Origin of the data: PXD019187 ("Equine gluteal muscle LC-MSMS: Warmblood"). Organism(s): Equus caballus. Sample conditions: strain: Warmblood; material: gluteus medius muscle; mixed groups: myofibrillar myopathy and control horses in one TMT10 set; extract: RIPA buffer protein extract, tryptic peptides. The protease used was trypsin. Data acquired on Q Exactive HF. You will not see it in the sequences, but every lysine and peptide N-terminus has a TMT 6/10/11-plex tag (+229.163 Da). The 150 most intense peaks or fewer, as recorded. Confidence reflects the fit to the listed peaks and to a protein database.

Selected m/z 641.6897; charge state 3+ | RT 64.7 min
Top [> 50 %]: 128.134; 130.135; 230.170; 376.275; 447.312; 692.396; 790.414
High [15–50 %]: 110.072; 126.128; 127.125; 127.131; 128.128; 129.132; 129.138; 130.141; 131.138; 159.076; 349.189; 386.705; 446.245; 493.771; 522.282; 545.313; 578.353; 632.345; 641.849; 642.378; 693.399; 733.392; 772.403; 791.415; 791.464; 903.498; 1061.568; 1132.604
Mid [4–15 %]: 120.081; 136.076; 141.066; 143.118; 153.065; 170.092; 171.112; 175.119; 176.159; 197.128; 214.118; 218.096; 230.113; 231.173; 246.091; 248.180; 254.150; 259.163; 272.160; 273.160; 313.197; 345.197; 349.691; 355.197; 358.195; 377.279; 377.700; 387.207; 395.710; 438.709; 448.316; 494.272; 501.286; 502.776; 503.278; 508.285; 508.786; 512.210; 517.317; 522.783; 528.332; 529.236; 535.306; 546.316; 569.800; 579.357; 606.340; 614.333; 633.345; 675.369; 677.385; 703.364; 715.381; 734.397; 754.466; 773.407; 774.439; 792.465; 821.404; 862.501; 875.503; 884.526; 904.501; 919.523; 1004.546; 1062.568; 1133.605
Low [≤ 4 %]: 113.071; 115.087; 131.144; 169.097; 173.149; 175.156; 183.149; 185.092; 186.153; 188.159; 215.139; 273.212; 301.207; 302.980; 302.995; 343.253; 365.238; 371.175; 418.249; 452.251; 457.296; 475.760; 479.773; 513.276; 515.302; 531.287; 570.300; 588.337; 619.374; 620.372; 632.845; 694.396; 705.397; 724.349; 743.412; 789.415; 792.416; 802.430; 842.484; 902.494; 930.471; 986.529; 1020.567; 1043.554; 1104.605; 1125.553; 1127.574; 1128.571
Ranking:
* DTVSTGLTGAVNMAK (99%)
Mods: only the fixed ones; Elemental formula: C76[13C]8H145N19[15N]2O27S; Share of listed intensity explained: 74%; Protein match: Perilipin-4 (PLIN4, A0A3Q2LFC7); Species: Equus caballus; Order not shown by the fragments: none
Matched peaks: 376.275: y1 | 447.312: y2 | 578.353: y3 | 692.396: y4 | 791.464: y5 | 862.501: y6 | 919.523: y7 | 1020.567: y8 | 345.197: b1 | 446.245: b2 | 545.313: b3 | 632.345: b4 | 733.392: b5 | 790.414: b6 | 903.498: b7 | 1004.546: b8 | 1061.568: b9 | 1132.604: b10 | 675.369: y4-NH3 | 774.439: y5-NH3 | 902.494: y7-NH3 | 614.333: b4-H2O | 715.381: b5-H2O | 772.403: b6-H2O | 986.529: b8-H2O | 1043.554: b9-H2O | 418.249: a2 | 517.317: a3 | 705.397: a5 | 875.503: a7 | 1104.605: a10 | 141.066: int TG-H2O | 143.118: int GL-CO | 159.076: int TG | 171.112: int GL | 197.128: int LT-H2O | 214.118: int VN | 215.139: int LT | 218.096: int NM-CO | 230.113: int TGA | 246.091: int NM | 254.150: int TGL-H2O | 272.160: int TGL | 230.170: tag ion | 126.128: reporter | 127.125: reporter | 127.131: reporter | 128.128: reporter | 128.134: reporter | 129.132: reporter | 129.138: reporter | 130.135: reporter | 130.141: reporter | 131.138: reporter | 131.144: reporter | 231.173: tag ion isotope | 377.279: y1 isotope | 448.316: y2 isotope | 546.316: b3 isotope | 579.357: y3 isotope | 633.345: b4 isotope | 693.399: y4 isotope | 694.396: y4 2nd isotope | 734.397: b5 isotope | 773.407: b6-H2O isotope | 791.415: b6 isotope | 792.416: b6 2nd isotope | 792.465: y5 isotope | 904.501: b7 isotope | 1062.568: b9 isotope | 1133.605: b10 isotope